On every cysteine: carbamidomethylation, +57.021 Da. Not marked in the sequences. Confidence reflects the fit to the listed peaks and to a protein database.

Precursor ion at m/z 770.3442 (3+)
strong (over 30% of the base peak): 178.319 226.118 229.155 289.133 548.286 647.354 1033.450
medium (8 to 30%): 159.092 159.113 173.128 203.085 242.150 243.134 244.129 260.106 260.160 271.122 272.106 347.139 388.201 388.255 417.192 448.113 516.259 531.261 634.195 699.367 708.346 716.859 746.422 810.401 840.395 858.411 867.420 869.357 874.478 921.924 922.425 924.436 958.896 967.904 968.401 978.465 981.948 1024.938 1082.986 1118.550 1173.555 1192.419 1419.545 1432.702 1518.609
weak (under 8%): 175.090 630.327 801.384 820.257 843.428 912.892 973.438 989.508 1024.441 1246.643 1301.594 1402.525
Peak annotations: 260.160: y2 +QL | 388.255: y3 +K | 548.286: y4 +C | 647.354: y5 +V | 746.422: y6 +V | 874.478: y7 +Q | 989.508: y8 +D | 1118.550: y9 +E | 1246.643: y10 +K | 1432.702: y12 +GE | 716.859: y12^2 | 924.436: y15^2 +DNW | 981.948: y16^2 +D | 347.139: b3 +SVC | 242.150: y2-18 | 243.134: y2-17 | 531.261: y4-17 | 630.327: y5-17 | 708.346: y12-17^2 | 801.384: y13-17^2 | 858.411: y14-17^2 | 973.438: y16-17^2 | 159.113: a2 | 388.201: int VCK | 417.192: int CKQ | 516.259: int VCKQ | 159.092: immonium W
Peptide call: SVCDDNWGEKEDQVVCKQL - very high
Formula: C95H149N27O36S2; Monoisotopic mass: 2308.0100 Da; Mass error: +0.3 ppm; Bond coverage: 12 of 18; From protein: CD5 antigen-like (CD5L, O43866); Taxon: Homo sapiens; Precursor neutral mass: 2308.011 Da; Peptide ends: one end was not made by the enzyme

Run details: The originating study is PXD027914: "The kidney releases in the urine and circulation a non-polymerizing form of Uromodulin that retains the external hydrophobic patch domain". Organism of origin: Homo sapiens. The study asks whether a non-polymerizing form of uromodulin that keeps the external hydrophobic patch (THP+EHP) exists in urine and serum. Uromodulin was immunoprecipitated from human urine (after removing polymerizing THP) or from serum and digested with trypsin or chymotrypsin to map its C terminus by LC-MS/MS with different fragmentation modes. Recorded for this sample: method: Orbitrap Fusion Lumos, chymotrypsin digest, EThcD. The peptides come from proteins digested with chymotrypsin. How were the ions fragmented? By HCD.